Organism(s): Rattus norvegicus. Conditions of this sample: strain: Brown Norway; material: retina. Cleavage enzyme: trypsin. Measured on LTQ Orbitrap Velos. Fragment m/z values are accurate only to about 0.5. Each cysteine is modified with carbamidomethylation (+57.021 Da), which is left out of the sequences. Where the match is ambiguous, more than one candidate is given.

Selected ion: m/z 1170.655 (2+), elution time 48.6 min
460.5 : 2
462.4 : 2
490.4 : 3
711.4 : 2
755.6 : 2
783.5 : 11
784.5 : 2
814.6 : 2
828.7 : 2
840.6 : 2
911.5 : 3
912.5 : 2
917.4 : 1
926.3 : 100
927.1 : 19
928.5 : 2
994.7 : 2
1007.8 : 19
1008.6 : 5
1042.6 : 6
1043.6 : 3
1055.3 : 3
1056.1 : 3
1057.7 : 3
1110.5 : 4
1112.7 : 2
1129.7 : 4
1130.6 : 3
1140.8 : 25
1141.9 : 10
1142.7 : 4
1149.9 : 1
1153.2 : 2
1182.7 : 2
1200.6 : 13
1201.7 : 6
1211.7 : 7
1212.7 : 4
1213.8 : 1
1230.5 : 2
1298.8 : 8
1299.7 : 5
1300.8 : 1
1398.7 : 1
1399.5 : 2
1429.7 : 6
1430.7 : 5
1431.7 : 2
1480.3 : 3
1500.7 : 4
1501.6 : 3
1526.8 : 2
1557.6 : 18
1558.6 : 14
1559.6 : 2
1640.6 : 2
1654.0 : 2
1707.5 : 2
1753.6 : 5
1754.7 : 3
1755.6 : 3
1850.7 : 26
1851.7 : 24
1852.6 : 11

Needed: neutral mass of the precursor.
Evaluating 2 × (m/z − 1.00728) gives 2339.295 Da.

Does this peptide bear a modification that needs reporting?
No, none.

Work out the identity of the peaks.
490.4: b4, 783.5: b7, 784.5: b7 iso1, 814.6: y7, 911.5: b9, 912.5: b9 iso1, 926.3: y18(2+), 1007.8: y19(2+), 1042.6: b10, 1129.7: b11, 1130.6: b11 iso1, 1140.8: y10, 1141.9: y10 iso1, 1200.6: b12, 1201.7: b12 iso1, 1211.7: y11, 1212.7: y11 iso1, 1298.8: y12, 1299.7: y12 iso1, 1398.7: b14, 1429.7: y13, 1430.7: y13 iso1, 1500.7: y14, 1501.6: y14 iso1, 1526.8: b15, 1557.6: y15, 1558.6: y15 iso1

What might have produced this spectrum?
VQVYPPVGAMSAPTQLQLSLLK, probability 99%

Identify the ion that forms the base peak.
The ion y18(2+) gives the peak at m/z 926.3; it corresponds to the last 18 residues (PPVGAMSAPTQLQLSLLK), charge 2+.

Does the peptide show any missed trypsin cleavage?
None present.

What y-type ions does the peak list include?
y7, y10, y11, y12, y13, y14, y15, y18 and y19.

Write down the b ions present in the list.
b4, b7, b9, b10, b11, b12, b14 and b15.